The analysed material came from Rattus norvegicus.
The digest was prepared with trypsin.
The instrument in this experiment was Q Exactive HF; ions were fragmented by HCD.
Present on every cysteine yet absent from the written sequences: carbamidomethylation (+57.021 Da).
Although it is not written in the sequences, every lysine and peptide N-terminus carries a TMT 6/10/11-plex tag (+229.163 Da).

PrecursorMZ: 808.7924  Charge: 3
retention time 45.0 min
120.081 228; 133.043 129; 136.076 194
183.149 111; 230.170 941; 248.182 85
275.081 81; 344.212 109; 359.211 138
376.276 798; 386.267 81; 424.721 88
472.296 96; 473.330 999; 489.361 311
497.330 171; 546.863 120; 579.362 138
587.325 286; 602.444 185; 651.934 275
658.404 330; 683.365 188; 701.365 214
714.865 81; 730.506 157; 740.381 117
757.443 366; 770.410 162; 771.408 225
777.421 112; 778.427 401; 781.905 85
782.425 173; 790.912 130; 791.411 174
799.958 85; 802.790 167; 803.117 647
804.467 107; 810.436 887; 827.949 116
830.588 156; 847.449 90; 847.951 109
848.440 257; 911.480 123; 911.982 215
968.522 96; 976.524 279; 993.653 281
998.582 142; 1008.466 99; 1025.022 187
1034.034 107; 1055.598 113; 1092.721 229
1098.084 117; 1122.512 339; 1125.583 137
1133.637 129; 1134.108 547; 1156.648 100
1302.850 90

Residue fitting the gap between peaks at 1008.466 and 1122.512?
With a residue mass of 114.043, asparagine (N) matches the gap of 114.046.

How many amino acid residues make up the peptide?
14 residues in total.

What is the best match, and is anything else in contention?
ELDNFCNPIVYKPK
Probability correct: 0.99

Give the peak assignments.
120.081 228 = imm(F); 133.043 129 = imm(C(cam)); 136.076 194 = imm(Y)
183.149 111 = unknown; 230.170 941 = intact tag; 248.182 85 = unknown
275.081 81 = internal CN; 344.212 109 = unknown; 359.211 138 = b1
376.276 798 = y1; 386.267 81 = unknown; 424.721 88 = unknown
472.296 96 = b2; 473.330 999 = y2; 489.361 311 = unknown
497.330 171 = y4++; 546.863 120 = y5++; 579.362 138 = unknown
587.325 286 = b3; 602.444 185 = unknown; 651.934 275 = y7++
658.404 330 = unknown; 683.365 188 = b4-H2O; 701.365 214 = b4
714.865 81 = unknown; 730.506 157 = unknown; 740.381 117 = unknown
757.443 366 = unknown; 770.410 162 = unknown; 771.408 225 = unknown
777.421 112 = unknown; 778.427 401 = unknown; 781.905 85 = unknown
782.425 173 = unknown; 790.912 130 = unknown; 791.411 174 = unknown
799.958 85 = unknown; 802.790 167 = precursor-H2O+++; 803.117 647 = precursor-NH3+++
804.467 107 = unknown; 810.436 887 = unknown; 827.949 116 = unknown
830.588 156 = y3; 847.449 90 = unknown; 847.951 109 = unknown
848.440 257 = b5; 911.480 123 = unknown; 911.982 215 = unknown
968.522 96 = y12-NH3++; 976.524 279 = b12++; 993.653 281 = y4
998.582 142 = unknown; 1008.466 99 = b6; 1025.022 187 = unknown
1034.034 107 = unknown; 1055.598 113 = unknown; 1092.721 229 = y5
1098.084 117 = unknown; 1122.512 339 = b7; 1125.583 137 = unknown
1133.637 129 = unknown; 1134.108 547 = unknown; 1156.648 100 = unknown
1302.850 90 = y7